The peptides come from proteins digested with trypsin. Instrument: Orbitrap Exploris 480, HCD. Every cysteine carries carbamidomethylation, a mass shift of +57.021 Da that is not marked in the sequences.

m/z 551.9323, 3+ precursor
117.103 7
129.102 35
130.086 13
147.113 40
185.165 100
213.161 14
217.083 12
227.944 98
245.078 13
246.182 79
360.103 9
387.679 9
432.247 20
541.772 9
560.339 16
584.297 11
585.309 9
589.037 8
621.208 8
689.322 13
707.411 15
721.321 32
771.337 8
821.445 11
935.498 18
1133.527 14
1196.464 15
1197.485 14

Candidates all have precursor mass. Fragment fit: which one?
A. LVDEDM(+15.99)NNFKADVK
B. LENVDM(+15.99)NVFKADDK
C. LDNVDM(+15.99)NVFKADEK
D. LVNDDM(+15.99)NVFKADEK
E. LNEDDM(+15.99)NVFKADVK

A - LVDEDM(+15.99)NNFKADVK. Matched ions (b and y): 10 for A, 1 for B, 1 for C, 3 for D and 5 for E.

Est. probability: 99%
Fragment matches: 147.113 -> y1; 246.182 -> y2; 432.247 -> y4; 560.339 -> y5; 707.411 -> y6; 821.445 -> y7; 935.498 -> y8; 541.772 -> y9++; 721.321 -> y12++; 213.161 -> b2; 129.102 -> y1-H2O; 130.086 -> y1-NH3; 689.322 -> y12-CH4SO++; 185.165 -> a2; 217.083 -> int(DE-CO); 245.078 -> int(DE); 360.103 -> int(DED)